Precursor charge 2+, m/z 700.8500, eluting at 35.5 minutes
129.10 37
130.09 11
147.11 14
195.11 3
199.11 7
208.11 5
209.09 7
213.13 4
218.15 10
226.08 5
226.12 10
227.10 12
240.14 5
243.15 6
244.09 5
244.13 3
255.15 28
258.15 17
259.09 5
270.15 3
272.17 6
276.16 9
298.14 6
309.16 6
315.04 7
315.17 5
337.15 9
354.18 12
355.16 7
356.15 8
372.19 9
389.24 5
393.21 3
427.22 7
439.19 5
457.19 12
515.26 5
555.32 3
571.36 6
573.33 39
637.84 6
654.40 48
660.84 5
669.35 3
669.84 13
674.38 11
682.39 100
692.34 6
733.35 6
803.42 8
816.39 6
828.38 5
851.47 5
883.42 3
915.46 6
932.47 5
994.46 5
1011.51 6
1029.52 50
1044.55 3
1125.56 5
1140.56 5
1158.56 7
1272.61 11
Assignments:
* 129.10 = y1-H2O
* 130.09 = y1-NH3
* 147.11 = y1
* 226.12 = b2-NH3
* 243.15 = b2
* 258.15 = y2-H2O
* 276.16 = y2
* 354.18 = b3-H2O
* 355.16 = b3-NH3
* 356.15 = internal EPE
* 372.19 = b3
* 389.24 = y3
* 393.21 = y7-H2O²⁺
* 427.22 = internal PSIE
* 457.19 = internal PEET
* 515.26 = y9²⁺
* 555.32 = y5-H2O
* 573.33 = y5
* 674.38 = y6
* 692.34 = precursor-NH3²⁺
* 803.42 = y7
* 828.38 = b7
* 932.47 = y8
* 994.46 = b9-H2O
* 1011.51 = y9-H2O
* 1029.52 = y9
* 1125.56 = b10
* 1140.56 = y10-H2O
* 1158.56 = y10
* 1272.61 = y11
Peptide: KNEPEETPSIEK (99%)
Modified residues: none; Chemical formula: C59H97N15O24; Cleavages seen: 10 of 11; Protein match: Transcription factor SOX-5 (SOX5, P35711); Residues: 156-167; Species: Homo sapiens

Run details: The sample was sourced from Homo sapiens. Fragmented by HCD.